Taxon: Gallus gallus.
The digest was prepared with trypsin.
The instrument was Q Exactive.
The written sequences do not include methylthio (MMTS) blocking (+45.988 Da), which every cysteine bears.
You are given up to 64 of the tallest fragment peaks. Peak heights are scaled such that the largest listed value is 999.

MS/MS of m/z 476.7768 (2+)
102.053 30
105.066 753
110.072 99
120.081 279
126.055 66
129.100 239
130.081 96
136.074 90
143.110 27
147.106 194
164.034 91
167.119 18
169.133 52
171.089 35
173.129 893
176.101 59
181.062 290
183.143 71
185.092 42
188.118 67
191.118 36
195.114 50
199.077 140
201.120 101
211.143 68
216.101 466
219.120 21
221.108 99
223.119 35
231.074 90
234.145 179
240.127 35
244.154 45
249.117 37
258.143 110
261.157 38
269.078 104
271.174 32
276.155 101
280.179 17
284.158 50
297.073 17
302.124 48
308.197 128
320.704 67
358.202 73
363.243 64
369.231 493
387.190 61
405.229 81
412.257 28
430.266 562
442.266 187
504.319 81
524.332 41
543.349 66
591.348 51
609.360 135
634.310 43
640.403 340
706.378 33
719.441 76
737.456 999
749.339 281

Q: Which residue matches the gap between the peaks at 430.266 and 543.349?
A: Delta = 113.083; match: leucine or isoleucine (L/I) (residue mass 113.084).

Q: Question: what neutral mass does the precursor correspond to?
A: 951.539 Da, which is the difference m/z − 1.00728 multiplied by 2.

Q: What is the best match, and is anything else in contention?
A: SQPPLPVSK
Certainty: very high

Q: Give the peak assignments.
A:
mz,ion
234.15,y2
430.27,y4
543.35,y5
640.40,y6
320.70,y6 2+
737.46,y7
369.23,y7 2+
412.26,y4-H2O
719.44,y7-H2O
284.16,internal PVS
308.20,internal PPL
504.32,internal PPLPV
591.35,internal PPLPVS